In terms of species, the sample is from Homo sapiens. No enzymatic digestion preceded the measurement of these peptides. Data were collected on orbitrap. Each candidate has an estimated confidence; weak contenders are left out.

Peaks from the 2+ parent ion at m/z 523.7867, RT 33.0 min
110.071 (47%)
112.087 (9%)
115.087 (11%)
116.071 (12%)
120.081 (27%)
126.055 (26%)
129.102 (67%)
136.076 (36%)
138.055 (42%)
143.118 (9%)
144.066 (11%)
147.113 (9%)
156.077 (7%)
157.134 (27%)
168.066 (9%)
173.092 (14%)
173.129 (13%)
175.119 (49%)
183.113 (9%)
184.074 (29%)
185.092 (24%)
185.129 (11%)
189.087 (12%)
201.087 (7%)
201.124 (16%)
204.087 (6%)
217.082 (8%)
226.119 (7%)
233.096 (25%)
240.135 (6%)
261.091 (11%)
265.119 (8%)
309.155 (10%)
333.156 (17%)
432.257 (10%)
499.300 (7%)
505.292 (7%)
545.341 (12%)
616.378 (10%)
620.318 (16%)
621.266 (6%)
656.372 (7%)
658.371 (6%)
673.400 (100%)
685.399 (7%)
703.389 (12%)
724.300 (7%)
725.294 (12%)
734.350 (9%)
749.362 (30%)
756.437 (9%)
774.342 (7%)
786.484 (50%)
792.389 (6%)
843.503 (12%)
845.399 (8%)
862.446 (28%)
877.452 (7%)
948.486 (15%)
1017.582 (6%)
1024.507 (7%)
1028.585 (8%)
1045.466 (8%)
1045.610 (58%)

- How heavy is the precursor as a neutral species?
  Using (m/z − 1.00728) × 2, the mass is 1045.559 Da.

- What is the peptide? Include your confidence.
  EMIGALKER (confidence 0.99)

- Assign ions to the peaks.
  112.087  immonium R-NH3
175.119  y1
233.096  a2
261.091  b2
432.257  y3
545.341  y4
616.378  y5
656.372  y6-NH3
673.400  y6
786.484  y7